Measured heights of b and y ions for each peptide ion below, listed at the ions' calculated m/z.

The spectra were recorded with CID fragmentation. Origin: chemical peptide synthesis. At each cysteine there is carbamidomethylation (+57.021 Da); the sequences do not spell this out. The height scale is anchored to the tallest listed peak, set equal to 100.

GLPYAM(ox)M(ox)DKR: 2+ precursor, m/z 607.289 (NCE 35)
#1 (171.113 1) b2
#2 (175.119 1) y1
#3 (268.166 1) b3
#4 (303.214 21) y2
#5 (392.178 1) y6++
#6 (418.241 1) y3
#7 (431.229 1) b4
#8 (473.710 1) y7++
#9 (502.266 1) b5
#10 (520.233 1) b9++
#11 (522.236 100) y8++
#12 (565.276 1) y4
#13 (578.778 1) y9++
#14 (649.301 1) b6
#15 (712.312 2) y5
#16 (783.349 4) y6
#17 (796.337 1) b7
#18 (911.364 11) b8
#19 (946.412 2) y7
#20 (1039.459 1) b9
#21 (1043.465 5) y8

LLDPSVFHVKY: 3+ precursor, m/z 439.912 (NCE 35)
#1 (182.081 11) y1
#2 (205.126 3) y3++
#3 (227.175 17) b2
#4 (273.655 2) y4++
#5 (310.176 4) y2
#6 (342.202 11) b3
#7 (347.190 7) y5++
#8 (396.724 8) y6++
#9 (409.245 11) y3
#10 (440.240 1) y7++
#11 (488.766 56) y8++
#12 (526.287 1) b5
#13 (546.280 100) y9++
#14 (546.303 100) y4
#15 (568.827 6) b10++
#16 (602.822 36) y10++
#17 (625.356 1) b6
#18 (693.372 3) y5
#19 (772.424 1) b7
#20 (792.440 1) y6
#21 (879.472 1) y7

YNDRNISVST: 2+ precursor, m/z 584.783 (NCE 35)
#1 (207.098 18) y2
#2 (278.114 2) b2
#3 (306.166 2) y3
#4 (332.146 1) b5++
#5 (388.688 1) b6++
#6 (388.717 1) y7++
#7 (393.140 6) b3
#8 (393.198 6) y4
#9 (432.204 2) b7++
#10 (446.230 1) y8++
#11 (481.738 22) b8++
#12 (503.252 7) y9++
#13 (506.282 1) y5
#14 (525.254 47) b9++
#15 (549.242 3) b4
#16 (620.325 1) y6
#17 (663.284 2) b5
#18 (776.369 29) b6
#19 (776.426 29) y7
#20 (863.401 19) b7
#21 (891.453 3) y8
#22 (962.469 100) b8
#23 (1005.496 1) y9
#24 (1049.501 3) b9

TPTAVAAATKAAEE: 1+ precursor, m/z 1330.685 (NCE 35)
#1 (419.177 1) y4
#2 (470.261 3) b5
#3 (541.298 4) b6
#4 (547.272 6) y5
#5 (612.335 10) b7
#6 (648.320 11) y6
#7 (683.372 14) b8
#8 (719.357 8) y7
#9 (784.420 13) b9
#10 (790.394 13) y8
#11 (861.431 11) y9
#12 (912.515 12) b10
#13 (960.500 2) y10
#14 (983.552 66) b11
#15 (1031.537 6) y11
#16 (1054.589 68) b12
#17 (1132.584 13) y12
#18 (1183.632 100) b13
#19 (1229.637 2) y13